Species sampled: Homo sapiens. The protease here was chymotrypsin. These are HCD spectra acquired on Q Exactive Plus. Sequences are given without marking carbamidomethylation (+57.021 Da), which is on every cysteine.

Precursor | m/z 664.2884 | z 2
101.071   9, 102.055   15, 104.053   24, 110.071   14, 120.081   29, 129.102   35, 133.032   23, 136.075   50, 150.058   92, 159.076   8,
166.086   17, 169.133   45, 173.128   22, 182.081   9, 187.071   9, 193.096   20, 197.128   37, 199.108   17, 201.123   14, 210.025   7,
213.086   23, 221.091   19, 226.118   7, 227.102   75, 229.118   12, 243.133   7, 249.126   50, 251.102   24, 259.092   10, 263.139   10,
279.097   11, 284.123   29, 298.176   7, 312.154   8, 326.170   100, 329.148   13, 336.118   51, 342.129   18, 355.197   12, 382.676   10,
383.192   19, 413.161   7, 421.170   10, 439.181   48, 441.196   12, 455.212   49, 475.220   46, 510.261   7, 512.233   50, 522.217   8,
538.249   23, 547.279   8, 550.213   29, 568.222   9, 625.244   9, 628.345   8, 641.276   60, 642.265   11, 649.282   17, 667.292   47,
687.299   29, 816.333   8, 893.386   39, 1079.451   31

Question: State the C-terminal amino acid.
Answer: The residue is methionine (M).

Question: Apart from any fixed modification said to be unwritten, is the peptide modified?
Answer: No.

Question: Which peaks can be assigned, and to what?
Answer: [(150.058, "y1+"), (249.126, "y2+"), (475.220, "y4+"), (687.299, "y6+"), (187.071, "b2+"), (284.123, "b3+"), (383.192, "b4+"), (512.233, "b5+"), (641.276, "b6+"), (1079.451, "b10+"), (159.076, "a2+"), (355.197, "a4+"), (312.154, "int DPV"), (326.170, "int PVE"), (342.129, "int EPD"), (439.181, "int EPDP"), (441.196, "int DPVE"), (455.212, "int PVEE"), (538.249, "int PDPEV"), (667.292, "int PVEEPD"), (102.055, "E immonium"), (104.053, "M immonium")]

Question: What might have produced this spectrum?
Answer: ADPVEEPDPEVM
Conf.: good, 95%

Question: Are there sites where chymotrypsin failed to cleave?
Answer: None were missed.

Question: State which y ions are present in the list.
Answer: y1, y2, y4 and y6.